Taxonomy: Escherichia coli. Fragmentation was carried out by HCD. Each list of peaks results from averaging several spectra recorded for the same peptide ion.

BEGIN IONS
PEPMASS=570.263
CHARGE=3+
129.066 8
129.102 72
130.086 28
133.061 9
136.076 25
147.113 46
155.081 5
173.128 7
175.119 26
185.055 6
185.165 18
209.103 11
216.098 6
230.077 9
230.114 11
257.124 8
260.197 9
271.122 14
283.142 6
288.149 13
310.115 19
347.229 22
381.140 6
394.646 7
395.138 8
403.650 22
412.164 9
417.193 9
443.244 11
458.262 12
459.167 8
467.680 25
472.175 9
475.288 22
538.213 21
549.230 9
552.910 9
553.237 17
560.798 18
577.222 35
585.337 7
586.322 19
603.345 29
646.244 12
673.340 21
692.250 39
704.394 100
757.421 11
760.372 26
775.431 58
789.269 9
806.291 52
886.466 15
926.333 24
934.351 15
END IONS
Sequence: MREC(+57.02)N(+0.98)NQATQQSLK
Certainty: very likely, 90%
Competing matches: MREC(+57.02)NN(+0.98)QATQQSLK [long shot, 5%]
These differ only in where the modification sits.
Calculated monoisotopic mass: 1707.7669 Da
Protein match: Phosphate starvation-inducible protein PsiF (psiF, P0AFM4)
Residues: 77-90
Protein's organism: Escherichia coli
Order taken from the database: M1-R2
Peaks accounted for (best match):
704.394,y6
129.102,y1-H2O
775.431,y7
806.291,b6
147.113,y1
692.250,b5
577.222,b4
603.345,y5
130.086,y1-NH3
467.680,b7^2+
347.229,y3
475.288,y4
403.650,b6^2+
586.322,y5-NH3
934.351,b7
886.466,y8-NH3
271.122,b2-NH3
288.149,b2
458.262,y4-NH3
757.421,y7-H2O
443.244,y8-H2O^2+
230.114,int TQ
230.077,int N(+0.98)N
260.197,y2
417.193,b3
549.230,a4
789.269,b6-NH3
459.167,b7-NH3^2+
395.138,b6-NH3^2+
257.124,int QQ
585.337,y5-H2O
394.646,b6-H2O^2+
216.098,int QS